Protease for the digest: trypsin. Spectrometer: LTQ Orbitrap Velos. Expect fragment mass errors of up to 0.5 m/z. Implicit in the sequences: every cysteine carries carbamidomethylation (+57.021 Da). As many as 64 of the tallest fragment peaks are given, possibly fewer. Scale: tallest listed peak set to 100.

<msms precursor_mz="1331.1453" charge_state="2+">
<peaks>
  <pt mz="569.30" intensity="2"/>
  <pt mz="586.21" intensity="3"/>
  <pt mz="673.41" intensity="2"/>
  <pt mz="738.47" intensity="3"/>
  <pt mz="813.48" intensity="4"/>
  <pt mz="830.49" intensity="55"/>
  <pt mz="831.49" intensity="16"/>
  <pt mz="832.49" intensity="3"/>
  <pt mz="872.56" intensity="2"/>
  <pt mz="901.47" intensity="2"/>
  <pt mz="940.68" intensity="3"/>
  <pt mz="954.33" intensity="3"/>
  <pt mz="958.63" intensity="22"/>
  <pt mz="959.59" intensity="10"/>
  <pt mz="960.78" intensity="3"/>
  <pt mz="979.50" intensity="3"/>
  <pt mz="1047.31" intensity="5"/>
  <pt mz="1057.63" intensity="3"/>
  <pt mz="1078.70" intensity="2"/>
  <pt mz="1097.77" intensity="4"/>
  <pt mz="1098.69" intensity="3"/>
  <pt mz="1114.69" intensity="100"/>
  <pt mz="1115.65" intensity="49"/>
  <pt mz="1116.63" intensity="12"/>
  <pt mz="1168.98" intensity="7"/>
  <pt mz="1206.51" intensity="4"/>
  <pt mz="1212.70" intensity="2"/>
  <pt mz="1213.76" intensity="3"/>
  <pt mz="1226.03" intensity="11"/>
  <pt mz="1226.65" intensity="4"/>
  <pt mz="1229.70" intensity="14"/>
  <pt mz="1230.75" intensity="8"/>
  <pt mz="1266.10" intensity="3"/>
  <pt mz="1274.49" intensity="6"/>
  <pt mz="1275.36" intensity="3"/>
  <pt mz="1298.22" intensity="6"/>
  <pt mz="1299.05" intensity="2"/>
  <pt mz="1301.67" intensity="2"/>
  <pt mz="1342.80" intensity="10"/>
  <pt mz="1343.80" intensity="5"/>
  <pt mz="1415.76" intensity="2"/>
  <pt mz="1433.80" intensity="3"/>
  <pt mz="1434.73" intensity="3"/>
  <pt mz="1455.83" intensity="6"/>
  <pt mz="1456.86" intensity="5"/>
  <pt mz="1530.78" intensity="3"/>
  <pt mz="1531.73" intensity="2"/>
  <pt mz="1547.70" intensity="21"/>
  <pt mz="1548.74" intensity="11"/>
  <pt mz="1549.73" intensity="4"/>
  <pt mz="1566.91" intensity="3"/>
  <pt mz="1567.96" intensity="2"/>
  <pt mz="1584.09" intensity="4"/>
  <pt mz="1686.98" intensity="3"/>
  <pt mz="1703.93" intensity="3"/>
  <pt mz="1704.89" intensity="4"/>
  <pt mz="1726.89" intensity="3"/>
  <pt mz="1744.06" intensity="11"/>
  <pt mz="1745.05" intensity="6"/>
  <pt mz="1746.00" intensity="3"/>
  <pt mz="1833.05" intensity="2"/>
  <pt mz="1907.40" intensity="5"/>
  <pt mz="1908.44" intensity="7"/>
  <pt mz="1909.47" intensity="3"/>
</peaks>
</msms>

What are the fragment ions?
830.49 is y7, 958.63 is y8, 1057.63 is y9, 1114.69 is y10, 1229.70 is y11, 1342.80 is y12, 1455.83 is y13, 1744.06 is y15, 872.56 is y15++, 1226.03 is y20++, 1206.51 is b9, 1547.70 is b12, 1703.93 is b14, 813.48 is y7-NH3, 1212.70 is y11-NH3, 1566.91 is y14-NH3, 1726.89 is y15-NH3, 738.47 is b6-NH3, 901.47 is b7-NH3, 1301.67 is b10-H2O, 1415.76 is b11-NH3, 1530.78 is b12-NH3, 831.49 is y7 isotope, 959.59 is y8 isotope, 1115.65 is y10 isotope, 1230.75 is y11 isotope, 1343.80 is y12 isotope, 1456.86 is y13 isotope, 1531.73 is b12-NH3 isotope, 1548.74 is b12 isotope, 1567.96 is y14-NH3 isotope, 1704.89 is b14 isotope, 1745.05 is y15 isotope

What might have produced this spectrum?
NPNGWWYCQILDGVKPFKGWVP, probability 90%

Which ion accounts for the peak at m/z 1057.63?
The m/z 1057.63 peak is y9, meaning the last 9 residues (VKPFKGWVP), charge 1+.

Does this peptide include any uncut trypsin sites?
Missed sites: 1, after K18.